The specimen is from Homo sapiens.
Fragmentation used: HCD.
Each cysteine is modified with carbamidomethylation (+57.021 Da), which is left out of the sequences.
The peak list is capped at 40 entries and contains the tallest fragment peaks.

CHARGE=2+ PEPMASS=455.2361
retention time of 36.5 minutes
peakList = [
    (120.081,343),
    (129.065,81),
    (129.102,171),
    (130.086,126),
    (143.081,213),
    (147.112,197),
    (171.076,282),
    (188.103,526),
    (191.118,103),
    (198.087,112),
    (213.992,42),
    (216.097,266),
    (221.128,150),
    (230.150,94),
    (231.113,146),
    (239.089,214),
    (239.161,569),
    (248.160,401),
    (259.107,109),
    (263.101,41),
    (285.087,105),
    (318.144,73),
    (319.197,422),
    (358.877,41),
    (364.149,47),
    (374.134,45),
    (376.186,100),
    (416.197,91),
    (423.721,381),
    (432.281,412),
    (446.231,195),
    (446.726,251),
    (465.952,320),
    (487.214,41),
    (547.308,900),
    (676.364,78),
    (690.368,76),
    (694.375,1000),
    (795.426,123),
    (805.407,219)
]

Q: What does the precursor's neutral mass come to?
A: By the relation M = (m/z − 1.00728) × 2, M is 908.458 Da.

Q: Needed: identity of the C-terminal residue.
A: Residue: lysine (K).

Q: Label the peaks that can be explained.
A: {"147.112": "y1", "248.160": "y2", "319.197": "y3", "432.281": "y4", "547.308": "y5", "694.375": "y6", "795.426": "y7", "216.097": "b2", "129.102": "y1-H2O", "130.086": "y1-NH3", "230.150": "y2-H2O", "676.364": "y6-H2O", "198.087": "b2-H2O", "188.103": "a2", "446.231": "parent-H2O++", "446.726": "parent-NH3++", "263.101": "FD internal", "364.149": "TFD internal", "376.186": "FDI internal", "120.081": "imm. F"}

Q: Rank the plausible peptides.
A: {"NTFDIATK": "99%"}

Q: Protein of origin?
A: Sorting nexin-31 (SNX31, Q8N9S9), residues 108 to 115.

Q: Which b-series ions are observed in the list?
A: b2.

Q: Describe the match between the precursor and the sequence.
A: From the calculated m/z, 455.2374, an error of -3.0 ppm follows.

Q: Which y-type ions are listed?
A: y1, y2, y3, y4, y5, y6 and y7.